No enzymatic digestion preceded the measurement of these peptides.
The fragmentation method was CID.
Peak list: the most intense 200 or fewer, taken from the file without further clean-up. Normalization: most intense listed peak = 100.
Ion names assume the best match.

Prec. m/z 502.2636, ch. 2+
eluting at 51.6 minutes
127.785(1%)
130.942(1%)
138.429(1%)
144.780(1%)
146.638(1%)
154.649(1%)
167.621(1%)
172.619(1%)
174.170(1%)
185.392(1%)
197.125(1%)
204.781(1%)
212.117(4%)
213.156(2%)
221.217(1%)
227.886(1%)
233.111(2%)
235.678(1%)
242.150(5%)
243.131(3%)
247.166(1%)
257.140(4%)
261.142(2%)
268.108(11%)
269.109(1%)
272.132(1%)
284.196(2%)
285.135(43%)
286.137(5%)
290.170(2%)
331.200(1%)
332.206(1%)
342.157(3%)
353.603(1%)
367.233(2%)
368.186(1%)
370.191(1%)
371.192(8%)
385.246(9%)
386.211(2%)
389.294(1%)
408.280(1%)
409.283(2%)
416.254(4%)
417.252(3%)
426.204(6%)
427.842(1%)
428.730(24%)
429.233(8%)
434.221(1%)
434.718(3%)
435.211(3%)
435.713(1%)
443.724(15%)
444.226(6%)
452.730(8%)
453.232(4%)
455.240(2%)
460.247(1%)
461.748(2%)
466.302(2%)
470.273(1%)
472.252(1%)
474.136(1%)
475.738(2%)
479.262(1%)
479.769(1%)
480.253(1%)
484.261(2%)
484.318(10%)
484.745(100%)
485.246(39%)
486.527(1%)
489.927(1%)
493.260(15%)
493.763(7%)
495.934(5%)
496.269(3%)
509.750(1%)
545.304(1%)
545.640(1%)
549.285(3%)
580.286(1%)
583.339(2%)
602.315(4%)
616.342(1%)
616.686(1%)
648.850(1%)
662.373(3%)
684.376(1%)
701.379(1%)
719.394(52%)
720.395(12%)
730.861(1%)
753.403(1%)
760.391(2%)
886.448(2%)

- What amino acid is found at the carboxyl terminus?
  Residue: valine (V).

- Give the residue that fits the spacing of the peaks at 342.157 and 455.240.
  Gap 113.083: leucine or isoleucine (L/I), residue mass 113.084.

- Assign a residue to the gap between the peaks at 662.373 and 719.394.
  The spacing of 57.021 matches glycine (G), whose residue mass is 57.021.

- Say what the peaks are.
  233.111 (y2); 257.140 (a2); 285.135 (b2); 286.137 (b2+i); 342.157 (b3); 386.211 (b7²⁺); 428.730 (y8²⁺); 429.233 (y8²⁺+i); 434.718 (b8-H2O²⁺); 435.211 (b8-NH3²⁺); 435.713 (b8-NH3²⁺+i); 443.724 (b8²⁺); 444.226 (b8²⁺+i); 455.240 (b4); 493.260 (precursor-H2O²⁺); 493.763 (precursor-H2O²⁺+i); 549.285 (y5); 583.339 (b5); 662.373 (y6); 701.379 (y7-H2O); 719.394 (y7); 720.395 (y7+i); 753.403 (b7-H2O); 886.448 (b8)

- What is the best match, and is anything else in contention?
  {"FHGLKSTDV": "near certain, 99%"}

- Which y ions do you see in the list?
  y2, y5, y6, y7 and y8.